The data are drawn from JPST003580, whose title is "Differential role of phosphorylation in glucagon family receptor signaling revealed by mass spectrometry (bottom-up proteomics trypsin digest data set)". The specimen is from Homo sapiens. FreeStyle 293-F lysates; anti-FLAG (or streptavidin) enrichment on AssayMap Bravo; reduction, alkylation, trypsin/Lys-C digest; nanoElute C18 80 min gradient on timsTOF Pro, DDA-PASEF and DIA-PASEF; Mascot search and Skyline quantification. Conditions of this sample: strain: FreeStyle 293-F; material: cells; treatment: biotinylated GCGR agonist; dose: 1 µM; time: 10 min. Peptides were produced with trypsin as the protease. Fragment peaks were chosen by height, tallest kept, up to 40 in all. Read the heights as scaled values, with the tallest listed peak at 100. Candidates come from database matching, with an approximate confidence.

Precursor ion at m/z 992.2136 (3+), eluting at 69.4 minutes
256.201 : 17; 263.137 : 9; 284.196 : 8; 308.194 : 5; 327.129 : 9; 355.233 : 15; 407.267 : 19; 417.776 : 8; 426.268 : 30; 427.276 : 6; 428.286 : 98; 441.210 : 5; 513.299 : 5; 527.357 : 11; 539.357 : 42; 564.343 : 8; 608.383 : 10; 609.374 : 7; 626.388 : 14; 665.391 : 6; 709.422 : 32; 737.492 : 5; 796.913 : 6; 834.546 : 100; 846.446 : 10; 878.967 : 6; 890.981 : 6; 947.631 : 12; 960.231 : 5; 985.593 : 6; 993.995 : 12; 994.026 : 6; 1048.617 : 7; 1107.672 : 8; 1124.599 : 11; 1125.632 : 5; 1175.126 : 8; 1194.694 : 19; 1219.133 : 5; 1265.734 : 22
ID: [Carbamidomethyl]-LIAALSTPSQQVQESVASC[Carbamidomethyl]LPPLVPAIK 0.75; something else 0.25
Observed mass: 2973.619 Da
Interpreted peaks:
256.201 : 17 (a2); 263.137 : 9 (?); 284.196 : 8 (b2); 308.194 : 5 (?); 327.129 : 9 (?); 355.233 : 15 (b3); 407.267 : 19 (int PPLV); 417.776 : 8 (y8 2+); 426.268 : 30 (b4); 427.276 : 6 (?); 428.286 : 98 (y4); 441.210 : 5 (int PSQQ); 513.299 : 5 (?); 527.357 : 11 (y5); 539.357 : 42 (b5); 564.343 : 8 (?); 608.383 : 10 (b6-H2O); 609.374 : 7 (?); 626.388 : 14 (b6); 665.391 : 6 (?); 709.422 : 32 (b7-H2O); 737.492 : 5 (y7); 796.913 : 6 (?); 834.546 : 100 (y8); 846.446 : 10 (y16-NH3 2+); 878.967 : 6 (?); 890.981 : 6 (?); 947.631 : 12 (y9); 960.231 : 5 (?); 985.593 : 6 (?); 993.995 : 12 (?); 994.026 : 6 (?); 1048.617 : 7 (?); 1107.672 : 8 (y10); 1124.599 : 11 (y21 2+); 1125.632 : 5 (?); 1175.126 : 8 (y22 2+); 1194.694 : 19 (y11); 1219.133 : 5 (?); 1265.734 : 22 (y12)